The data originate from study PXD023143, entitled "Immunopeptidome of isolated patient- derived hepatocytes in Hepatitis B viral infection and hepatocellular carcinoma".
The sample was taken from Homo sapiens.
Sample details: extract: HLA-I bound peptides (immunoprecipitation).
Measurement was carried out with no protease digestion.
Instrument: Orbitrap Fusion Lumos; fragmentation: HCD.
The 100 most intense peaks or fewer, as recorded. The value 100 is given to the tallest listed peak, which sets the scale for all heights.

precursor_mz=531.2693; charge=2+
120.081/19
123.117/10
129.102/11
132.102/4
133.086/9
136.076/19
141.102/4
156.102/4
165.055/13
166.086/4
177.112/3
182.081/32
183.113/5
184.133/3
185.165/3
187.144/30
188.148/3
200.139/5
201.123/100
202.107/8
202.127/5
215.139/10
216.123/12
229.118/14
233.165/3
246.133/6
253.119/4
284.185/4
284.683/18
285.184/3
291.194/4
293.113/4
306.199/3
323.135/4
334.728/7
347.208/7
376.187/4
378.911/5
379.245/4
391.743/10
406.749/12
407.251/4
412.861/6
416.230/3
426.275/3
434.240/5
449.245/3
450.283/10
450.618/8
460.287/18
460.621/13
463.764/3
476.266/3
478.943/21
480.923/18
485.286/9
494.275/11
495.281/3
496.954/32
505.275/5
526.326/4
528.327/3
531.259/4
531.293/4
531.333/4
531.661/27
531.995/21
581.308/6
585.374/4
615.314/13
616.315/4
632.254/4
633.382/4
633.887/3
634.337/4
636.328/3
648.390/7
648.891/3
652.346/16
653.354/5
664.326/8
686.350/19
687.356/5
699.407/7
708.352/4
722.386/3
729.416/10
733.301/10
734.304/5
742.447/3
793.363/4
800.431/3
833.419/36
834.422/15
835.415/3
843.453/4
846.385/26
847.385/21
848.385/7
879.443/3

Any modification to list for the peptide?
None to report.

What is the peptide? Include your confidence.
1. DIFAKFSAY, probability 99%

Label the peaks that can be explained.
120.081 imm F
136.076 imm Y
182.081 y1
201.123 a2
202.127 a2 isotope
229.118 b2
253.119 y2
347.208 internal FAK
376.187 b3
434.240 internal AKFS
494.275 internal FAKF
495.281 internal FAKF isotope
615.314 y5
616.315 y5 isotope
686.350 y6
687.356 y6 isotope
722.386 b6
833.419 y7
834.422 y7 isotope

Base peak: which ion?
m/z 201.123 is assigned as a2, that is, the first 2 residues (DI), charge 1+, minus CO.